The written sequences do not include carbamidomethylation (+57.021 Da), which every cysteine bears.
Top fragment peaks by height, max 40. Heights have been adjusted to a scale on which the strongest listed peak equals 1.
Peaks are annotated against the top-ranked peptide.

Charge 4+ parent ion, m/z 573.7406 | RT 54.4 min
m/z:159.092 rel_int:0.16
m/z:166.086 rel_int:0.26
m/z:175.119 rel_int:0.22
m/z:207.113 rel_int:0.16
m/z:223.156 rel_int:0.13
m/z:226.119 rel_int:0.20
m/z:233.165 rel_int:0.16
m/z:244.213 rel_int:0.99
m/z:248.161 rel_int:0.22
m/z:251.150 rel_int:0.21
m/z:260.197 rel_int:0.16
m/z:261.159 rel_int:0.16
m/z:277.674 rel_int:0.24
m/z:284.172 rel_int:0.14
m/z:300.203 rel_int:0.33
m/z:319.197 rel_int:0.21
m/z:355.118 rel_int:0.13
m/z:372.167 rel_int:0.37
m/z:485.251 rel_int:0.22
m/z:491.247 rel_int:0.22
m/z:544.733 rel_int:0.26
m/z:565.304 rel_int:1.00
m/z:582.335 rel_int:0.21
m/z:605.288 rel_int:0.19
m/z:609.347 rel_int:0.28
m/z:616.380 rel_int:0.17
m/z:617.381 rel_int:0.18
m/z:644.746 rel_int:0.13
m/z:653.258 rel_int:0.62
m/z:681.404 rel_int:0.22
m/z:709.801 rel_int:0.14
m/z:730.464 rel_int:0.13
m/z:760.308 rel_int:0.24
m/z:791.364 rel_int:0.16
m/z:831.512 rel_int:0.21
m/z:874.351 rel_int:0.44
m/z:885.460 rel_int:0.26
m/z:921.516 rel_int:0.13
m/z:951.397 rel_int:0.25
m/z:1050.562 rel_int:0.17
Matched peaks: 248.161 -> y2 +TK; 319.197 -> y3 +A; 491.247 -> y5 +GD; 605.288 -> y6 +N; 791.364 -> y7 +W; 951.397 -> y8 +C; 544.733 -> y9++ +H; 653.258 -> y11++ +GC; 709.801 -> y12++ +I; 372.167 -> b3 +SFH; 485.251 -> b4 +L; 760.308 -> b6 +CD; 874.351 -> b7 +N; 644.746 -> y11-NH3++; 207.113 -> a2; 355.118 -> internal GCH; 159.092 -> immonium W
Putative peptide: SFHLCDNIGCHCWNGDATK
How sure: confident
Could also be: none in contention
Calculated monoisotopic mass: 2290.9306 Da
Mass error: +1.2 ppm
Cleavages seen: 12 of 18
Protein match: Actin-related protein 2/3 complex subunit (EHI_045000, C4LTB5)
Residues: 6-24
Precursor neutral mass: 2290.933 Da
Residues the ladder does not order: S1-H3, C5-D6, G9-C10, G15-D16, T18-K19

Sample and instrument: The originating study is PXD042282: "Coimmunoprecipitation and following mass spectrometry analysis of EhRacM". Source organism: Entamoeba histolytica HM-1:IMSS. Sample details: strain: HM-1:IMSS; material: trophozoites; genotype: empty vector (pEhEx-HA mock); treatment: DSP crosslinking; medium: BIS medium; extract: anti-HA co-immunoprecipitation eluate. Protease for the digest: trypsin. The peptides were measured on Orbitrap Fusion Lumos.